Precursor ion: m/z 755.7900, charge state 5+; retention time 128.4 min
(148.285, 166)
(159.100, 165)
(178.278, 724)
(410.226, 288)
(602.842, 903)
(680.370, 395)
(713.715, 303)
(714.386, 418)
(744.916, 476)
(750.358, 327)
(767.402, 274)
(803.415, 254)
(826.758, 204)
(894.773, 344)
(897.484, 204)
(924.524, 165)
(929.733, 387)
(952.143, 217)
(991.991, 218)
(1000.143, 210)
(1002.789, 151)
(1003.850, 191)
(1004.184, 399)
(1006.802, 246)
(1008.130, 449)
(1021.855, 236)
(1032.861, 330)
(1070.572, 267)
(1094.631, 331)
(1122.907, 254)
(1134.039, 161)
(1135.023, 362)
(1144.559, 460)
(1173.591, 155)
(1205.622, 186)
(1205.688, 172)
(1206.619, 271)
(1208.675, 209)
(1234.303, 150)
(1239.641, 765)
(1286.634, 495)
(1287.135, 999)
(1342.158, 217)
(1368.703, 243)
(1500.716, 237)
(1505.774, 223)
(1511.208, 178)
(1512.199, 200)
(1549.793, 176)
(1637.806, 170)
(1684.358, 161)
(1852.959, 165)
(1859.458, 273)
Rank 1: QLDPSRLPGINC(+57.02)GPDFTPSFANLGRPALSNRGPPR
Match probability: 90%
PTMs: carbamidomethylation on C12
Theoretical neutral mass: 3773.9172 Da
Precursor error: -1.0 ppm
Share of listed intensity explained: 55%
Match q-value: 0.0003
From protein: Eukaryotic translation initiation factor 4 gamma 1 (Eif4g1, Q6NZJ6)
Position in protein: 655-689
Protein's organism: Mus musculus
Precursor neutral mass: 3773.914 Da
Stretches of unproven order: Q1-R6, L7-P8, G9-I10, G13-D15, F16-P18, S19-A21, N22-G24, R25-L28, N30-R31, G32-P34
Fragment assignments: c24^2+ isotope at 1287.135 | z11^2+ at 602.842 | c24^2+ at 1286.634 | z14^2+ at 744.916 | c21^2+ at 1144.559 | c6 at 714.386 | c28^3+ isotope at 1004.184 | z6 at 680.370 | z25^3+ at 894.773 | c10 at 1094.631 | c29^3+ at 1032.861 | z20^3+ at 713.715 | z4 at 410.226 | z7 at 767.402 | c34^3+ at 1206.619 | z23^3+ at 803.415 | c31^3+ at 1122.907 | c12 at 1368.703 | c18^2+ at 991.991 | c11 at 1208.675 | z17^2+ at 897.484 | c28^3+ at 1003.850 | z11+H at 1205.688 | c15 at 1637.806 | c8 at 924.524 | z1 at 159.100

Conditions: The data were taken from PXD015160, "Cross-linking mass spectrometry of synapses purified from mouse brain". The sample comes from Mus musculus. Synaptosomes cross-linked with 1 mM DSSO, urea denaturation, DTT/iodoacetamide, Lys-C and trypsin digestion, C18 desalting, SCX fractionation; C18 reversed-phase LC, Orbitrap Fusion CID-MS2-MS3-ETD-MS2. Experimental condition: material: hippocampal synaptosomes; treatment: DSSO cross-linking. Protease for the digest: trypsin. MS/MS on LTQ Orbitrap, fragmentation by ETD.